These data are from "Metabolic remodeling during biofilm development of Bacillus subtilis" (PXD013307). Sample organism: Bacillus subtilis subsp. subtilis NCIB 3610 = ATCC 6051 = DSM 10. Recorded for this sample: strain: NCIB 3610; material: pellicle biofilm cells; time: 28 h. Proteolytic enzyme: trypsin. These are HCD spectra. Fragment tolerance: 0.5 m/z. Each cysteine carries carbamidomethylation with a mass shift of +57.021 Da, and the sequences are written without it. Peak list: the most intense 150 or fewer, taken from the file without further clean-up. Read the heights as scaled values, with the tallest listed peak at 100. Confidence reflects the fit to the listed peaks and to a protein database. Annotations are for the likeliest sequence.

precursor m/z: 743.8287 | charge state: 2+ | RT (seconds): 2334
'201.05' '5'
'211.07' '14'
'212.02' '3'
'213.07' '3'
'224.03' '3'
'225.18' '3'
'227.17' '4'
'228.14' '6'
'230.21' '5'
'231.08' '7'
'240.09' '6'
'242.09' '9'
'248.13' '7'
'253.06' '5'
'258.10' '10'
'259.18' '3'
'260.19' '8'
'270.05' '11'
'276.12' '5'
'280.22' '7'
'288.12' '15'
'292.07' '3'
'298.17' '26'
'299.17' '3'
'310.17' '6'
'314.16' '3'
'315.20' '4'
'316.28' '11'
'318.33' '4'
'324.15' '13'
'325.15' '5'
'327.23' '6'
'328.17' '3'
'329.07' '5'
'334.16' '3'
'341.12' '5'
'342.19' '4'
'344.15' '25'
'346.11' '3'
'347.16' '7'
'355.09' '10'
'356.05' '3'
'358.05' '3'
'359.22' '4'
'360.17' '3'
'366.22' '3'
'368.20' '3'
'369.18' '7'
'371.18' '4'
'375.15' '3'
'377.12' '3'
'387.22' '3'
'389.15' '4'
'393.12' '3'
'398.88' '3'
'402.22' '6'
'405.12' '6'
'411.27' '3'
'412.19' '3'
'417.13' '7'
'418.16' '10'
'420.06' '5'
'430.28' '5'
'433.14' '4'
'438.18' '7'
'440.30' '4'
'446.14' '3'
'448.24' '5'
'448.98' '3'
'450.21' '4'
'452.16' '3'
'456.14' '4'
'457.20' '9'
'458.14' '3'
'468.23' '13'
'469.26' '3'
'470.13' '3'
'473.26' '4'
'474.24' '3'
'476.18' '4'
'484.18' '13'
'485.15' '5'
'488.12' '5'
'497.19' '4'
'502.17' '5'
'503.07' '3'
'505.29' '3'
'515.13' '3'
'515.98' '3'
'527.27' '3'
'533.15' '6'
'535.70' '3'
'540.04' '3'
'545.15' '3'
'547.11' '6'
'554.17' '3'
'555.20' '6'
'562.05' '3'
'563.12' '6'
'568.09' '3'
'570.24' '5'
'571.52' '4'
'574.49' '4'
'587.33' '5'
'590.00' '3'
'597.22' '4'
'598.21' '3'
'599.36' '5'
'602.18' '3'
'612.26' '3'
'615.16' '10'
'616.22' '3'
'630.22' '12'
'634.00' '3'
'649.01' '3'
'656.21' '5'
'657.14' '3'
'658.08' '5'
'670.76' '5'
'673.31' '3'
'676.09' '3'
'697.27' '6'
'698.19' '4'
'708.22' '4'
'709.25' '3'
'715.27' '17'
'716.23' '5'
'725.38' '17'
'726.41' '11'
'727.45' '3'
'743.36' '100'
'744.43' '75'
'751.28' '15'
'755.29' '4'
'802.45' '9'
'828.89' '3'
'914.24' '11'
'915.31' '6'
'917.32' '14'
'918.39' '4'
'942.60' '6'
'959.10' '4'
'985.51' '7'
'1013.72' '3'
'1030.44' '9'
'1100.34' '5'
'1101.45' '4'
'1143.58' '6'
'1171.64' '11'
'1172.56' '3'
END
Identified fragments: 276.12 y2 +EK | 347.16 y3 +A | 418.16 y4 +A | 547.11 y5 +E | 751.28 y7 +GF | 914.24 y8 +Y | 985.51 y9 +A | 1100.34 y10 +D | 1171.64 y11 +A | 316.28 b2 +EW | 387.22 b3 +A | 502.17 b4 +D | 298.17 b2-H2O | 369.18 b3-H2O | 555.20 b5-H2O | 288.12 a2 | 545.15 a5 | 915.31 y8 M+1 | 1101.45 y10 M+1 | 1172.56 y11 M+1
Sequence: EWADAYGFEAAEK
Match confidence: near certain, 99%
Alternatives: n/a
PTMs: none
Elemental formula: C68H91N15O23
Calculated mass: 1485.6412 Da
Backbone bonds with an ion: 9 of 12
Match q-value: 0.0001
Species: Bacillus subtilis
Precursor neutral mass: 1485.643 Da
Order not shown by the fragments: E1-W2, G7-F8, E12-K13